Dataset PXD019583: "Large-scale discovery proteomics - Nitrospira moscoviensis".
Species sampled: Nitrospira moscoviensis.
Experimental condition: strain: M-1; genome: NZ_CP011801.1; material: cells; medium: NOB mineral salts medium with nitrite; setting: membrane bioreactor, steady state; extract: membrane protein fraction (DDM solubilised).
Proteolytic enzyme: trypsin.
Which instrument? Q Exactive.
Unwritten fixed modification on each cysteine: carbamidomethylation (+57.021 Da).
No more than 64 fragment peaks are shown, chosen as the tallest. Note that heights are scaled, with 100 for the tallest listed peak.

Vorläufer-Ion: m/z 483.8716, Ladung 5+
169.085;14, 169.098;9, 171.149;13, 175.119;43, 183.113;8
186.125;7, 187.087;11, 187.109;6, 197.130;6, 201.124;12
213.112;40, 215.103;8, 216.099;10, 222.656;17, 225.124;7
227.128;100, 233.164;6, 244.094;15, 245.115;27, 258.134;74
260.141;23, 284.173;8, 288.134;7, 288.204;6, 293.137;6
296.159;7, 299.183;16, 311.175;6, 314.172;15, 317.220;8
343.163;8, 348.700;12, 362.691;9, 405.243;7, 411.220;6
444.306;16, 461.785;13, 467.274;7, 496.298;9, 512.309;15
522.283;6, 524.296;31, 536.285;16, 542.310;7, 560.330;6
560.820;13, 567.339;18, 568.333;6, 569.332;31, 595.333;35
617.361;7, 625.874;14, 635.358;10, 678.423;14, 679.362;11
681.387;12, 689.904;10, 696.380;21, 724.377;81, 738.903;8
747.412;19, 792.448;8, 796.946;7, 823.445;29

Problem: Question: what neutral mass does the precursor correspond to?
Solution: (m/z − 1.00728) × 5 = 2414.322 Da.

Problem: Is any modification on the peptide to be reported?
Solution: Nope.

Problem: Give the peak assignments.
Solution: 175.12 is y1 +R; 444.31 is y3 +IR; 222.66 is y3^2; 348.70 is y5^2 +HD; 405.24 is y6^2 +I; 461.79 is y7^2 +L; 512.31 is y8^2 +T; 569.33 is y9^2 +N; 625.87 is y10^2 +L; 689.90 is y11^2 +Q; 747.41 is y12^2 +D; 796.95 is y13^2 +V; 299.18 is b3 +AAR; 467.27 is b5 +PA; 524.30 is b6 +G; 595.33 is b7 +A; 724.38 is b8 +E; 362.69 is b8^2; 823.45 is b9 +V; 542.31 is y4-17; 679.36 is y5-17; 792.45 is y6-17; 560.33 is y9-18^2; 560.82 is y9-17^2; 617.36 is y10-17^2; 681.39 is y11-17^2; 738.90 is y12-17^2; 496.30 is a6; 567.34 is a7; 696.38 is a8; 169.10 is int(PA); 187.11 is int(VD-28); 215.10 is int(VD); 216.10 is int(NT); 244.09 is int(DQ); 314.17 is int(VVD); 343.16 is int(VDQ); 522.28 is int(HDIR)

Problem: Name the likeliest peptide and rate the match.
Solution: AARPAGAEVVDQLNTLIHDIRR
Estimated confidence: secure, 99%

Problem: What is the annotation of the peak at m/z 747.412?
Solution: m/z 747.412 = y12^2; the last 12 residues (DQLNTLIHDIRR), charge 2+.

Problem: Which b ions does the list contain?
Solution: b3, b5, b6, b7, b8 and b9.

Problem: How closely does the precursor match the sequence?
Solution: Using the theoretical m/z of 483.8701, one obtains an error of +3.1 ppm.